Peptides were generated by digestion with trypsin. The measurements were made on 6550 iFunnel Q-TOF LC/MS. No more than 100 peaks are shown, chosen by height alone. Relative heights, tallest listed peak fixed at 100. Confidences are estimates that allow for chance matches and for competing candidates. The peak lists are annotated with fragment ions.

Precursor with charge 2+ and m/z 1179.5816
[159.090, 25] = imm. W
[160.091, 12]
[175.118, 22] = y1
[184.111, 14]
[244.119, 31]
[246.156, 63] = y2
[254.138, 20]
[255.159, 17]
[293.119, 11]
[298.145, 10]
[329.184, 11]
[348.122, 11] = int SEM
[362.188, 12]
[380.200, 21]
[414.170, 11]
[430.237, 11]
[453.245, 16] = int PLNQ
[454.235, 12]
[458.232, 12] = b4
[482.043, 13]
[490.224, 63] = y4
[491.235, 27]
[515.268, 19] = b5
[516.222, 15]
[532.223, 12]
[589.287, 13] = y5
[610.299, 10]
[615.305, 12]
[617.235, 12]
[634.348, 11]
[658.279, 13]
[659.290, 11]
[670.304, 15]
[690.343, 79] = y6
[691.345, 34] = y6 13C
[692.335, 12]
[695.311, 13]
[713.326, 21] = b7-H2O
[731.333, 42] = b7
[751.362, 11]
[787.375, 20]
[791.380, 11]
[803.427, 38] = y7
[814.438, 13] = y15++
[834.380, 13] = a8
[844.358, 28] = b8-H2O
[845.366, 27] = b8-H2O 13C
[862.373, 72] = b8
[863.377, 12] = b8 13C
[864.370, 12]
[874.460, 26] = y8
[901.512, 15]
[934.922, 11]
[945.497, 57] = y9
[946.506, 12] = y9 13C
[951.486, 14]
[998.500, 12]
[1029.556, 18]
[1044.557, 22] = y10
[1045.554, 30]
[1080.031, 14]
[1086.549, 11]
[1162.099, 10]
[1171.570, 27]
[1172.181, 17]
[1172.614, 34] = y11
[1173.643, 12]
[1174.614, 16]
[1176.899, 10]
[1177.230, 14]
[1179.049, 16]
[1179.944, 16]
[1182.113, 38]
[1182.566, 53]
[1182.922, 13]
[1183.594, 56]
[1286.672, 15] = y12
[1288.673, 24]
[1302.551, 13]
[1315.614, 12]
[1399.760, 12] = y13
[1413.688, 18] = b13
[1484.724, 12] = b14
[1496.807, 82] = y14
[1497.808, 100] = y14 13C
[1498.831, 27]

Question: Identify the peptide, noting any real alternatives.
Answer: VTAWGSEMPLNQVAAITVEDAR, probability 0.99

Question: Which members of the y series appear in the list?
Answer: y1, y2, y4, y5, y6, y7, y8, y9, y10, y11, y12, y13, y14 and y15.

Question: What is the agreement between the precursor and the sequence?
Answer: theoretical_mz=1179.5915; error=-8.4 ppm.

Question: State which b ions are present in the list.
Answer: b4, b5, b7, b8, b13 and b14.

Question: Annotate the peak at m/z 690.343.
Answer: That peak, m/z 690.343, is y6: the last 6 residues (TVEDAR), charge 1+.